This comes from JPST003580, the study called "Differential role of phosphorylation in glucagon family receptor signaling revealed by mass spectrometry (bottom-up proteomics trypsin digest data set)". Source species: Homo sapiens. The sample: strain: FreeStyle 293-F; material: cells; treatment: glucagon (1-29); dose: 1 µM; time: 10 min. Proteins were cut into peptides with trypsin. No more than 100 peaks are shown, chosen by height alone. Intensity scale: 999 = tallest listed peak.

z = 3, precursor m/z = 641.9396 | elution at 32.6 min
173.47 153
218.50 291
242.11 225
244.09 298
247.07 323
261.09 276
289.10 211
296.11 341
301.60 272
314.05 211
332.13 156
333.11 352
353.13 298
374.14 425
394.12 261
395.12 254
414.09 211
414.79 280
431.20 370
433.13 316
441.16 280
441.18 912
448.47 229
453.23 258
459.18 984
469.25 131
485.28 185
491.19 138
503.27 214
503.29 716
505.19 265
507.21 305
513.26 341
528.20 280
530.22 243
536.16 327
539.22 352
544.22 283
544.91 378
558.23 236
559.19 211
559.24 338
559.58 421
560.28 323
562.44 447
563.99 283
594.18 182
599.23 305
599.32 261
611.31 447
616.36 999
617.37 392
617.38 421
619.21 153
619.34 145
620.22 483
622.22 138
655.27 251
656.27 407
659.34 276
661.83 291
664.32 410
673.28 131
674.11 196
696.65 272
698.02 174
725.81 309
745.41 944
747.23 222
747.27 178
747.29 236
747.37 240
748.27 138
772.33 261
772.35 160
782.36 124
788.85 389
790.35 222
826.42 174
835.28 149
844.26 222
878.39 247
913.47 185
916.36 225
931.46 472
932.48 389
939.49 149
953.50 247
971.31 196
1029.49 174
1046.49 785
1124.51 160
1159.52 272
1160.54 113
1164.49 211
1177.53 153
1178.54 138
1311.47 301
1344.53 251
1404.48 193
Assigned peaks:
503.29 → y_4
616.36 → y_5 +I
745.41 → y_6 +E
931.46 → y_8 +GE
1046.49 → y_9 +D
1177.53 → y_10 +M
244.09 → b_2 +[Carbamidomethyl]-DA
459.18 → b_4 +SQ
619.21 → b_5 +C[Carbamidomethyl]
747.27 → b_6 +Q
485.28 → y_4-H2O
913.47 → y_8-H2O
1029.49 → y_9-NH3
1159.52 → y_10-H2O
788.85 → y_13-NH3 2+
441.18 → b_4-H2O
1404.48 → b_12-NH3
433.13 → internal-MDGE
617.37 → y_5 M+1
748.27 → b_6 M+1
Match: [Carbamidomethyl]-DASQC[Carbamidomethyl]QMDGEEIEVQK 0.65; or D[Carbamidomethyl]ASQC[Carbamidomethyl]QMDGEEIEVQK 0.05
These differ only in where the modification sits.